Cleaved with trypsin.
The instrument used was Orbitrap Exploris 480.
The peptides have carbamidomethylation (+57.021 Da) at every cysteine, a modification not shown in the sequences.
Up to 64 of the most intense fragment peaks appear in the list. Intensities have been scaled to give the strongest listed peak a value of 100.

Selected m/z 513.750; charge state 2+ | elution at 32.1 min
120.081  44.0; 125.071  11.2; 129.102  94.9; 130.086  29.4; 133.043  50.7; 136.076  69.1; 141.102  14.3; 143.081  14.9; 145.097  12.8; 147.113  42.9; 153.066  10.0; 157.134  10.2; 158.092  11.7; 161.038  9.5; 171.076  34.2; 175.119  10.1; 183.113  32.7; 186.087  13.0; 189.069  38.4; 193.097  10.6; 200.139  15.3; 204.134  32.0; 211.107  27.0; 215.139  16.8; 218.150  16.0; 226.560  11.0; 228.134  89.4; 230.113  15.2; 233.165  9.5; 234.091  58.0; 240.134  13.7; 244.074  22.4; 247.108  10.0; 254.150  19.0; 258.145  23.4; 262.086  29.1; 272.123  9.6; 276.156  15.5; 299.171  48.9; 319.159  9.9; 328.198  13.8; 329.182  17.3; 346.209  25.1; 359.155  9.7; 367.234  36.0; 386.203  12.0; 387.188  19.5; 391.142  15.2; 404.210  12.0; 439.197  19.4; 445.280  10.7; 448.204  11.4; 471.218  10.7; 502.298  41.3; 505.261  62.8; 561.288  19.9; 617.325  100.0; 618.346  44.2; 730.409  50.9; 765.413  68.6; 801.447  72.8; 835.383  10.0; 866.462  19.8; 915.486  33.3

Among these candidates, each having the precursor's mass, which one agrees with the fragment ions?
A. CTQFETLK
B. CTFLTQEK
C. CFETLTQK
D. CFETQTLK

Select B (CTFLTQEK). Per candidate, the matched b and y ions number 4 for A, 8 for B, 2 for C and 2 for D.

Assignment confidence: secure, 99%
Fragment matches:
mz,ion
147.113,y1+
276.156,y2+
404.210,y3+
505.261,y4+
618.346,y5+
765.413,y6+
866.462,y7+
262.086,b2+
129.102,y1-H2O+
130.086,y1-NH3+
258.145,y2-H2O+
386.203,y3-H2O+
387.188,y3-NH3+
244.074,b2-H2O+
391.142,b3-H2O+
133.043,a1+
234.091,a2+
359.155,internal TQE
120.081,imm F